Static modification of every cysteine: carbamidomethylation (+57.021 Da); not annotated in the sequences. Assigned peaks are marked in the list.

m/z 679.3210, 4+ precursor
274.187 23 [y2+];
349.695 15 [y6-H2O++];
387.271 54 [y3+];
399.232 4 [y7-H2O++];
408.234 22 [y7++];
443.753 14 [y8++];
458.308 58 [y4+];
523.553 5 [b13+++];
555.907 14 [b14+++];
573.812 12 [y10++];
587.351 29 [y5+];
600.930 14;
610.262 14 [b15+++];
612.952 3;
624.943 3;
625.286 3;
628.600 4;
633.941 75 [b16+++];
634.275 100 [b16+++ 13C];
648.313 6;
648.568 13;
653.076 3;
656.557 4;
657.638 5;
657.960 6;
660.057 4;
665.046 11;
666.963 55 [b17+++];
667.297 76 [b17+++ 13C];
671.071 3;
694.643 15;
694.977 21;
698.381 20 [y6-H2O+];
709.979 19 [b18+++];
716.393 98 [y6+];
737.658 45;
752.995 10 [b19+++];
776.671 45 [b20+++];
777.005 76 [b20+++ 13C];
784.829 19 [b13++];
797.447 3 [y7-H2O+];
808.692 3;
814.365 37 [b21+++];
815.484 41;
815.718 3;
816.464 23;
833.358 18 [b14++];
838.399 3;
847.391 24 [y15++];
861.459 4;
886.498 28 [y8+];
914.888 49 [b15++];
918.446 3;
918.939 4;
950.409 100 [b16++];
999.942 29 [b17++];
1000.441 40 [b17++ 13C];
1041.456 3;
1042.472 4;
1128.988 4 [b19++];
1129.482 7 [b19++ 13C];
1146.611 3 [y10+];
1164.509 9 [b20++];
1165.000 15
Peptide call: GYFEDRRPSANCDPYAVT(fo)EAIVR (prob. 0.40); alternatively none of these (prob. 0.60)
Observed mass: 2713.255 Da

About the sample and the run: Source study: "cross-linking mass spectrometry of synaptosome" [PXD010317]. The sample originates from Mus musculus. Recorded for this sample: run type: fraction series; strain: C57BL/6; material: hippocampus; extract: synaptosome fraction; treatment: DSSO cross-linking; fraction: SCX fraction 19. The peptides come from proteins digested with trypsin. Precursors were fragmented using CID; instrument: LTQ Orbitrap Elite.